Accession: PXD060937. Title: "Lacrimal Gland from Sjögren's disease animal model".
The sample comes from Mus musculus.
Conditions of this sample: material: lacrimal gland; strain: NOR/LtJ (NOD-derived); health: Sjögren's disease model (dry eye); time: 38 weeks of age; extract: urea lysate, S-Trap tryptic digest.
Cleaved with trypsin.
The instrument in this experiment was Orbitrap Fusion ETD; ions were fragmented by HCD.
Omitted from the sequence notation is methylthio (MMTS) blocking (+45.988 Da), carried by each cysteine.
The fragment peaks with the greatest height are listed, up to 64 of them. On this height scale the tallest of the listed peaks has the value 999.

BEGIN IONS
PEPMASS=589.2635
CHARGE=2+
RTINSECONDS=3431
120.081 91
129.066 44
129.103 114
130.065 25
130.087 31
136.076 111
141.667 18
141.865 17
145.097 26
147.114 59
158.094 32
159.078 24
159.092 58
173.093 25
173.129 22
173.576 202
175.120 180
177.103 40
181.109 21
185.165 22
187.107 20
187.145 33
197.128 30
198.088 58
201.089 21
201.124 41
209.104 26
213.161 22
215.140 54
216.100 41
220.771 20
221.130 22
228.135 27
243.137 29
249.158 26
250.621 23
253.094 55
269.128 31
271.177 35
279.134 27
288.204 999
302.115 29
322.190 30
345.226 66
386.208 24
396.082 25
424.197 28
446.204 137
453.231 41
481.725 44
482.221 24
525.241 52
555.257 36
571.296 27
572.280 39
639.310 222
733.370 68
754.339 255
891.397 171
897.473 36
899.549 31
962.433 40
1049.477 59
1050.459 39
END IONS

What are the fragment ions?
- y1+ +R, 175.120
- y2+ +F, 322.190
- y3+ +M, 453.231
- y4+ +W, 639.310
- y5+ +D, 754.339
- y6+ +H, 891.397
- y6++, 446.204
- y7+ +A, 962.433
- y7++, 481.725
- y8+ +S, 1049.477
- y8++, 525.241
- b2+ +GA, 129.066
- b3+ +S, 216.100
- b5+ +AH, 424.197
- y1-NH3+, 158.094
- b3-H2O+, 198.088
- b4-H2O+, 269.128
- immonium F, 120.081
- immonium W, 159.092

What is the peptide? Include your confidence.
GASAHDWMFR, confident, 99%

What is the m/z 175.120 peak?
m/z: 175.120 | Ion: y1+ | Description: the last residue (R), charge 1+

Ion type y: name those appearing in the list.
y1, y2, y3, y4, y5, y6, y7 and y8.